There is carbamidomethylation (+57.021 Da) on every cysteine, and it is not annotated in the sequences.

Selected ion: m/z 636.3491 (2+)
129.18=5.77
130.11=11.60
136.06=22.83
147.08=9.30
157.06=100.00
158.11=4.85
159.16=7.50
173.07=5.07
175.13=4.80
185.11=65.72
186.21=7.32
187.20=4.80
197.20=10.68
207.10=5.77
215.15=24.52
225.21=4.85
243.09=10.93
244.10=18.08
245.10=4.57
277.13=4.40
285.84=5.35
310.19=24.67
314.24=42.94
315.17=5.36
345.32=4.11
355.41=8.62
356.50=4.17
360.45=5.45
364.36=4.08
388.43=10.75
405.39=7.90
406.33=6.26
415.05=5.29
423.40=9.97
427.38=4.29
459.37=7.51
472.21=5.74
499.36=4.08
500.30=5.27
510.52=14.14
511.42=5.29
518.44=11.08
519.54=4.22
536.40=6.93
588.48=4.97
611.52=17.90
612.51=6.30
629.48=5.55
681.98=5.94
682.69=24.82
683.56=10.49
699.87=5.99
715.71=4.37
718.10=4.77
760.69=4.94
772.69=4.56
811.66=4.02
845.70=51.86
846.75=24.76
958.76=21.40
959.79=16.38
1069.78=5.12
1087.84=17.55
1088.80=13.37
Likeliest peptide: ALEIYATSIYK (99%)
Formula: C60H94N12O18
Intensity explained: 67%
Bonds covered: 9 of 10
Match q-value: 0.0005
Measured neutral mass: 1270.684 Da
Order not fixed by the main ion series: A1-L2
Assigned peaks:
- 147.08: y1
- 310.19: y2
- 423.40: y3
- 510.52: y4
- 611.52: y5
- 682.69: y6
- 845.70: y7
- 958.76: y8
- 1087.84: y9
- 185.11: b2
- 314.24: b3
- 427.38: b4
- 129.18: y1-H2O
- 130.11: y1-NH3
- 405.39: y3-H2O
- 1069.78: y9-H2O
- 157.06: a2
- 136.06: Y immonium
- 511.42: y4 iso1
- 612.51: y5 iso1
- 683.56: y6 iso1
- 846.75: y7 iso1
- 959.79: y8 iso1
- 1088.80: y9 iso1

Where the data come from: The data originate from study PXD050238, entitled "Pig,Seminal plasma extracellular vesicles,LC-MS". Sample from Sus scrofa domesticus. Recorded for this sample: strain: Yorkshire; material: seminal plasma extracellular vesicles; extract: ultracentrifugation-isolated vesicles, urea lysis, FASP trypsin digest. The proteins had been digested by trypsin. The mass spectrometer used was Orbitrap Fusion, with HCD as the fragmentation method. Expect fragment mass errors of up to 0.5 m/z.